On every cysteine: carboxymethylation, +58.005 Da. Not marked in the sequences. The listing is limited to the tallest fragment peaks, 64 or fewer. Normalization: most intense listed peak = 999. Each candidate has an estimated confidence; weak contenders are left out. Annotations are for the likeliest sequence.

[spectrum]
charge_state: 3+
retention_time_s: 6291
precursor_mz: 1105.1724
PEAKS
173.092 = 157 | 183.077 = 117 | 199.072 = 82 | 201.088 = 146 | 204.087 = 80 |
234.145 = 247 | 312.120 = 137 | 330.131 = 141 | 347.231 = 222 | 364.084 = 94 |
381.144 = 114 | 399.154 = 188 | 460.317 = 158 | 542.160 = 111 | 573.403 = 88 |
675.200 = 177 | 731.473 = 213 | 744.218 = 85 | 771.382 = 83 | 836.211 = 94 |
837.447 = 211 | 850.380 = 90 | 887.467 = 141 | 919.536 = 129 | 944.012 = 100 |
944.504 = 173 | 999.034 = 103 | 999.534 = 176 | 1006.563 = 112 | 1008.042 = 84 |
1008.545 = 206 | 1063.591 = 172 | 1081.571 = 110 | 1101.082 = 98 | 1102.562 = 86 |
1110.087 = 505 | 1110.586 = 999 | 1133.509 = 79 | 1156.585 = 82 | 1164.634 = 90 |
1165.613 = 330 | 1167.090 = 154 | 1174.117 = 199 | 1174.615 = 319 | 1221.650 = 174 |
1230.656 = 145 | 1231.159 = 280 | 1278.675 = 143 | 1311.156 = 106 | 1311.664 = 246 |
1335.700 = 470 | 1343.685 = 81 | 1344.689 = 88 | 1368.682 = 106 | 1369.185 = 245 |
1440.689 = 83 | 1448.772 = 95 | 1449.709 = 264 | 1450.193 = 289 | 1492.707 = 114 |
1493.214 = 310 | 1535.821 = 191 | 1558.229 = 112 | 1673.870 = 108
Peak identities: 1110.586 -> y23++ M+1 | 1110.087 -> y23++ | 1335.700 -> y15 | 1165.613 -> y24-NH3++ | 1174.615 -> y24++ M+1 | 1493.214 -> y29++ M+1 | 1231.159 -> y25++ M+1 | 234.145 -> y2 | 1311.664 -> y26++ M+1 | 1369.185 -> y27++ M+1 | 347.231 -> y3 | 731.473 -> y7 | 1174.117 -> y24++ | 1535.821 -> y17 | 399.154 -> b4-H2O | 675.200 -> b6-H2O | 999.534 -> y21-NH3++ | 1221.650 -> y13 | 1063.591 -> y11 | 460.317 -> y4 | 173.092 -> a2 | 201.088 -> b2 | 1230.656 -> y25++ | 1278.675 -> y14 | 887.467 -> y19++ | 330.131 -> b3 | 312.120 -> b3-H2O | 919.536 -> y9 | 183.077 -> b2-H2O | 1492.707 -> y29++ | 1006.563 -> y10 | 1081.571 -> y22++ | 1311.156 -> y26++ | 1368.682 -> y27++ | 999.034 -> y21-H2O++ | 944.012 -> y20++ | 1101.082 -> y23-H2O++ | 1448.772 -> y16 | 364.084 -> internal-SCD | 836.211 -> b7-H2O | 1164.634 -> y12 | 573.403 -> y5 | 1008.042 -> y21++ | 1440.689 -> y28-NH3++
Ranked matches:
1. EAESCDCLQGFQLTHSLGGGTGSGMGTLLISK (confidence 0.99)
Modified residues: only the fixed ones
Molecular formula: C137H221N37O52S3
Share of listed intensity explained: 77%
Cleavages seen: 25 of 31
Residues the ladder does not order: E1-A2, S4-C5, T14-H15, G24-M25, G26-T27, S31-K32

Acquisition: The sample derives from Sus scrofa. Vocal fold dECM made by NaCl lysis, nuclease and isopropanol washes, then cryomilling. Lysates run as a single stacking gel band, reduced with DTT, alkylated with iodoacetic acid, trypsin digested. Nano-LC C18 3 h gradient, Orbitrap Fusion, HCD top speed. Proteolysis was carried out with trypsin. These spectra were measured on Orbitrap Fusion.